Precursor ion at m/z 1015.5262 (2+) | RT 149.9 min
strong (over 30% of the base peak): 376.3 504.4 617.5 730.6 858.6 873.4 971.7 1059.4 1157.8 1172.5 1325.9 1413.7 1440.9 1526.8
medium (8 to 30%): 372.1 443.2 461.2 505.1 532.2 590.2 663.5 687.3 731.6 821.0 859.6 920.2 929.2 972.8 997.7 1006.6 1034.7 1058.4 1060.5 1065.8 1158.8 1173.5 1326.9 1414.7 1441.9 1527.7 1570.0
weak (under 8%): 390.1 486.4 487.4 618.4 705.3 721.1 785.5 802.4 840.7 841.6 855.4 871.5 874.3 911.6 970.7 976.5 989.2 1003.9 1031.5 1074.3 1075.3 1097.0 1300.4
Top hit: [+42.0106]-MDTAEDPAWLQLLQK[+229.1629] (almost certain, 99%)
Modifications: acetylation on the N-terminus and a TMT 6/10/11-plex tag on K15
Elemental formula: C88[13C]4H145N20[15N]O28S
Monoisotopic mass: 2029.0393 Da
Precursor error: -0.7 ppm
Matched intensity: 91%
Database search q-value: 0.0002
Source protein: G protein-regulated inducer of neurite outgrowth 1 (GPRIN1, Q7Z2K8)
Precursor neutral mass: 2029.038 Da
Peak identities: 971.7: y6; 1325.9: y9; 858.6: y5; 1172.5: b10; 1059.4: b9; 1526.8: b13; 1413.7: b12; 1157.8: y7; 730.6: y4; 504.4: y2; 873.4: b8; 617.5: y3; 1440.9: y10; 376.3: y1; 1326.9: y9 iso1; 972.8: y6 iso1; 443.2: b4-H2O; 1527.7: b13 iso1; 1060.5: b9 iso1; 929.2: y14^2; 461.2: b4; 663.5: y9^2; 859.6: y5 iso1; 1414.7: b12 iso1; 590.2: b5; 1158.8: y7 iso1; 1173.5: b10 iso1; 1441.9: y10 iso1; 821.0: y12^2; 687.3: b6-H2O; 372.1: b3-H2O; 1570.0: y11; 1006.6: precursor-H2O^2; 920.2: y14-H2O^2; 731.6: y4 iso1; 705.3: b6; 785.5: y11^2; 618.4: y3 iso1; 390.1: b3; 1031.5: a9; 871.5: y13^2; 486.4: y2-H2O; 855.4: b8-H2O; 874.3: b8 iso1; 802.4: b7; 841.6: y5-NH3; 721.1: y10^2; 840.7: y5-H2O

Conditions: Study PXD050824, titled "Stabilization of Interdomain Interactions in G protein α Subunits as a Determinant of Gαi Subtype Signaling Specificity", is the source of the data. Sample from Homo sapiens. Proximity-labeling proteomics compared the interaction partners of the closely related G protein subunits Gαi1 and Gαi2 to explain why Gαi1 engages targets such as PDZ-RhoGEF more strongly. Labeled proteins were digested on bead, multiplexed with TMT 11-plex and fractionated, so each run mixes all conditions. Digest: trypsin. The instrument was Orbitrap Fusion, and the fragmentation method was CID. Fragments were measured at unit resolution, so match them within 0.5 m/z.